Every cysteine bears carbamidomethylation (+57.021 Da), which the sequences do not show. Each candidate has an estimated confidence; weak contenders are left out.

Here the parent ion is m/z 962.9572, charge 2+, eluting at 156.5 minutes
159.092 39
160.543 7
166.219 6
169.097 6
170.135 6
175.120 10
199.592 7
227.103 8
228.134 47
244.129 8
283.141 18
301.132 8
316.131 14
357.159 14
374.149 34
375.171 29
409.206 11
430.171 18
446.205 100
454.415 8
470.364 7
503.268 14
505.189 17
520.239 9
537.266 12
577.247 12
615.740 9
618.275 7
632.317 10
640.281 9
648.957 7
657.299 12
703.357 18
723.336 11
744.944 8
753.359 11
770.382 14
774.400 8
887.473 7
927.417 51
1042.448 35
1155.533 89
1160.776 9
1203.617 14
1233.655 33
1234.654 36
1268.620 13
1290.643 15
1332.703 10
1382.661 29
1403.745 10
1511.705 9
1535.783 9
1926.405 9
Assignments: y(3) +FDK = 409.21, y(4) +Q = 537.27, y(6) +AD = 723.34, y(8) +GF = 927.42, y(9) +D = 1042.45, y(10) +L = 1155.53, y(11) +I = 1268.62, y(12) +N = 1382.66, y(13) +E = 1511.71, b(2) +IN = 228.13, b(5) +WEN = 657.30, b(6) +I = 770.38, y(2)-H2O = 244.13, y(4)-NH3 = 520.24, b(5)-NH3 = 640.28, b(6)-NH3 = 753.36, int NW = 301.13, int WE = 316.13, int NWE = 430.17, Imm-W = 159.09
Putative peptide: INWENILDGFADQFDK
Certainty: 99%
Other candidates: none
Calculated monoisotopic mass: 1923.9003 Da
Share of listed intensity explained: 46%
Bond coverage: 10 of 15
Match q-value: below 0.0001
Protein: Metalloendopeptidase (NEMVEDRAFT_v1g92285, A7RSP5)
Residues: 97-112
Organism: Nematostella vectensis

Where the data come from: Source organism: Nematostella vectensis. Cleavage enzyme: trypsin. How were the spectra acquired? On Q Exactive, using HCD.